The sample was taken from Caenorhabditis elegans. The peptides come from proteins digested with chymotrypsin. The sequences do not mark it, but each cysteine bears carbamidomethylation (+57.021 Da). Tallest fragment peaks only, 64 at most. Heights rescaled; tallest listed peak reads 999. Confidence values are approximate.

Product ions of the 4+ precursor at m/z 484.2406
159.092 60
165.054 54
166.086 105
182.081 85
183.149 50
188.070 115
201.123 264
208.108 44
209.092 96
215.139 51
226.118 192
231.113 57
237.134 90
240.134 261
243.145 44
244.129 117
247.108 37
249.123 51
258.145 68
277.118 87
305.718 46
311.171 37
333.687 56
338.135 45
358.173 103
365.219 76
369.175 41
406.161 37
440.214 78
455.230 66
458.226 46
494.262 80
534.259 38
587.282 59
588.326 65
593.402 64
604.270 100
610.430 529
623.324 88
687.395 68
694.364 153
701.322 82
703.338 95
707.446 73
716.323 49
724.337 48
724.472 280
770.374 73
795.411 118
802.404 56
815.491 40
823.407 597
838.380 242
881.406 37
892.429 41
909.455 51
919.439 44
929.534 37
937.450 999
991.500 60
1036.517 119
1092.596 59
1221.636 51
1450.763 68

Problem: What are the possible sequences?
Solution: VHRTEAENVQFEEKAF
Posterior probability: 0.99
Alternative assignments: n/a

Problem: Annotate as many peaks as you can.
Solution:
m/z 166.086: y1
m/z 237.134: b2
m/z 365.219: y3
m/z 406.161: internal FEE
m/z 458.226: internal EEKA
m/z 494.262: y4
m/z 534.259: internal FEEK
m/z 623.324: b5
m/z 694.364: b6
m/z 770.374: y6
m/z 795.411: a7
m/z 823.407: b7
m/z 881.406: y7-NH3
m/z 909.455: a8
m/z 919.439: b8-H2O
m/z 937.450: b8
m/z 1036.517: b9

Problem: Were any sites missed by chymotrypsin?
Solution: The missed-cleavage count is 1, with no cut after F11.

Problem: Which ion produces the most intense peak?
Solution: m/z: 937.450 | Ion: b8 | Description: the first 8 residues (VHRTEAEN), charge 1+